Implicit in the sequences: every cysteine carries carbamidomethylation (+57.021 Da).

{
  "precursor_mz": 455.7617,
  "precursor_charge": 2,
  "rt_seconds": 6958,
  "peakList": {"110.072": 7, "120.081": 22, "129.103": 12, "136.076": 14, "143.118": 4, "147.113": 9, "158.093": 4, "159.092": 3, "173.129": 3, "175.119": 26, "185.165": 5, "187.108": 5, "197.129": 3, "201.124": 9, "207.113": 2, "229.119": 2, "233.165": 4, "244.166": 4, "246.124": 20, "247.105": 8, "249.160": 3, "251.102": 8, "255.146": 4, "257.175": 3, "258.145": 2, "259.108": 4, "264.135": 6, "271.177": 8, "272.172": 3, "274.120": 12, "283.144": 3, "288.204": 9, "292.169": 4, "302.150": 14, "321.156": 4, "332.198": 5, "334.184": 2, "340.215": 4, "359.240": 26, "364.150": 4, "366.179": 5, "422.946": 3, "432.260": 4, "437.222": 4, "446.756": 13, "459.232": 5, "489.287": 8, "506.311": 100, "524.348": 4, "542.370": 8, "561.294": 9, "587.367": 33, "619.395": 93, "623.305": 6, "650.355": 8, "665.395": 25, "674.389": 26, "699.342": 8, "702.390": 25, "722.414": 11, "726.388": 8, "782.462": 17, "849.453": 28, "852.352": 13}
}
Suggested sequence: QYIFALR, near certain, 99%
Modified residues: none
Theoretical neutral mass: 909.5072 Da
Matched intensity: 48%
Bonds covered: 6 of 6
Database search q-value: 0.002
Source protein: Uncharacterized protein (BN1205_081940, V4ZJ32)
Protein's organism: Toxoplasma gondii
Order taken from the database: none
Explained peaks:
m/z 506.311: y4
m/z 619.395: y5
m/z 175.119: y1
m/z 359.240: y3
m/z 120.081: imm. F
m/z 782.462: y6
m/z 136.076: imm. Y
m/z 446.756: prec-18^2+
m/z 274.120: b2-18
m/z 288.204: y2
m/z 489.287: y4-17
m/z 271.177: y2-17
m/z 264.135: a2
m/z 332.198: internal-IFA
m/z 158.093: y1-17

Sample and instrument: Species in the dataset: Homo sapiens and Toxoplasma gondii RH. Sample details: strain: RH AP2XII-1 mAID / AP2XI-2 mAID; material: infected human foreskin fibroblast cells; genotype: AP2XII-1 and AP2XI-2 conditional double knockdown (auxin-inducible degron); treatment: indole-3-acetic acid (AP2 depletion); time: 48 h; medium: DMEM with 10% fetal bovine serum. Cleavage enzyme: trypsin. Instrument | Q Exactive HF.